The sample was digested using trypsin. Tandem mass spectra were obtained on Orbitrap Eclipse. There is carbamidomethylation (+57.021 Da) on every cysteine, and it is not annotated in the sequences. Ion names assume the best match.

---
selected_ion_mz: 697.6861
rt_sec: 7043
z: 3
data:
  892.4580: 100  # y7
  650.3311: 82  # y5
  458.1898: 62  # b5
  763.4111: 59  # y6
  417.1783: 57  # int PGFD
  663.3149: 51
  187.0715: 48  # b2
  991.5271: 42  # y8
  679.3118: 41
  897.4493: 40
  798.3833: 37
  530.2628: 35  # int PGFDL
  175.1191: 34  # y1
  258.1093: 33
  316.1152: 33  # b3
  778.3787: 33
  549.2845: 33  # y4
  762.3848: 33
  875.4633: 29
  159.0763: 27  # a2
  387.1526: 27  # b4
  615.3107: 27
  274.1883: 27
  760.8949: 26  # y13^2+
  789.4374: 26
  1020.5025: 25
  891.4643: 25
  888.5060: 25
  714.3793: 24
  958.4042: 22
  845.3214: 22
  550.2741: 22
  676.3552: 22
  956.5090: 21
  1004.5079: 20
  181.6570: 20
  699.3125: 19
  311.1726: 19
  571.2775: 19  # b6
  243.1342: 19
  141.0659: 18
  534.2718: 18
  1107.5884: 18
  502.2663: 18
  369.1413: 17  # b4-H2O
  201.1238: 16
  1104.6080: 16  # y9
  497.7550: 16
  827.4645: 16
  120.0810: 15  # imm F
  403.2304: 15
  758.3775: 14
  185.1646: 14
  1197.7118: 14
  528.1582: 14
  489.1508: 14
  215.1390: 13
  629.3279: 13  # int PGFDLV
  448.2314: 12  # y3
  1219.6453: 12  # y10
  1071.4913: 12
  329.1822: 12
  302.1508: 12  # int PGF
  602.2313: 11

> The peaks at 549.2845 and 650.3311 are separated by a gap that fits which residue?
Here the gap is 101.0466, a match for threonine (T) with its residue mass of 101.0477.

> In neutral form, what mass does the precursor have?
Take the m/z, subtract 1.00728, multiply what remains by 3, and you get 2090.036 Da.

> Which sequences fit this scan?
DAEAAIPGFDLVEITTCLR
Probability correct: 99%
Also possible: none
Looks chimeric with: ADAVDDEELLELVEM[+15.9949]EVR [z=3] - 258.1093 -> b3, 274.1883 -> y2, 403.2304 -> y3, 679.3118 -> y5, 778.3787 -> y6, 845.3214 -> b8, 891.4643 -> y7, 958.4042 -> b9, 1020.5025 -> y8, 1071.4913 -> b10